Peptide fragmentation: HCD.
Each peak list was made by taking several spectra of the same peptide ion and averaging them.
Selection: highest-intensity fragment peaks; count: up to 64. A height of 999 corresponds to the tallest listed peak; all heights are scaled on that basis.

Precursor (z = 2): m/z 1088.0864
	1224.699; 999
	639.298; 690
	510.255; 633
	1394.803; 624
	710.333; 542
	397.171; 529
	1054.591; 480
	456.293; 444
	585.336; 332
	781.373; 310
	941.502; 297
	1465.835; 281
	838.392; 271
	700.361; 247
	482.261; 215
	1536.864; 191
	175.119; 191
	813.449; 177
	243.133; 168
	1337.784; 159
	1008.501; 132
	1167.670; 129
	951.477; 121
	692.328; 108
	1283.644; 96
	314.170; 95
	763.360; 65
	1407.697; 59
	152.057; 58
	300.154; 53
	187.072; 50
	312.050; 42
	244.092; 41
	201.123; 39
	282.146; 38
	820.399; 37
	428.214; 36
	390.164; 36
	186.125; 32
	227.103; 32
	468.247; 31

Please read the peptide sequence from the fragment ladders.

Precursor record: m/z 1088.0864 | charge 2+ | neutral mass 2174.158 Da.

Series: y; read from: C-terminus; start: water plus a proton (19.018):
y1 175.119: +156.101 = R
y 456.293: +281.174 = an unread stretch
y 585.336: +129.043 = E
y 700.361: +115.025 = D
y 813.449: +113.088 = L/I
y 941.502: +128.053 = Q
y 1054.591: +113.089 = L/I
y 1167.670: +113.079 = L/I
y 1224.699: +57.029 = G
y 1337.784: +113.085 = L/I
y 1394.803: +57.019 = G
y 1465.835: +71.032 = A
y 1536.864: +71.029 = A
What remains between the final y ion and the whole peptide (MH+)? 638.30 = an unread stretch

b-ion series, N-terminus onward, starting at 1.007 (a proton):
b 282.146: +281.139 = an unread stretch
b 397.171: +115.025 = D
b 510.255: +113.084 = L/I
b 639.298: +129.043 = E
b 710.333: +71.035 = A
b 781.373: +71.040 = A
b 838.392: +57.019 = G
b 951.477: +113.085 = L/I
b 1008.501: +57.024 = G

Combined: <gap 281.139>DLEAAGLGLLQLDE<gap 281.174>R. These steps give only the mass of each gap. L is written for L/I.

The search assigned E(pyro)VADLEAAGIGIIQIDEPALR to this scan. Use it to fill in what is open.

281.139: E(pyro)VA, 281.138 by calculation
281.174: PAL, 281.174 by calculation
Whole peptide: calculated 2174.158 Da, measured 2174.158.

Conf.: 99%
Peak annotations: {"175.119": "y1", "456.293": "y4", "585.336": "y5", "700.361": "y6", "813.449": "y7", "941.502": "y8", "1054.591": "y9", "1167.670": "y10", "1224.699": "y11", "1337.784": "y12", "1394.803": "y13", "1465.835": "y14", "1536.864": "y15", "282.146": "b3", "397.171": "b4", "510.255": "b5", "639.298": "b6", "710.333": "b7", "781.373": "b8", "838.392": "b9", "951.477": "b10", "1008.501": "b11", "692.328": "b7-H2O", "763.360": "b8-H2O", "482.261": "a5", "187.072": "internal AD", "227.103": "internal EP", "243.133": "internal LE", "300.154": "internal ADL", "314.170": "internal LEA"}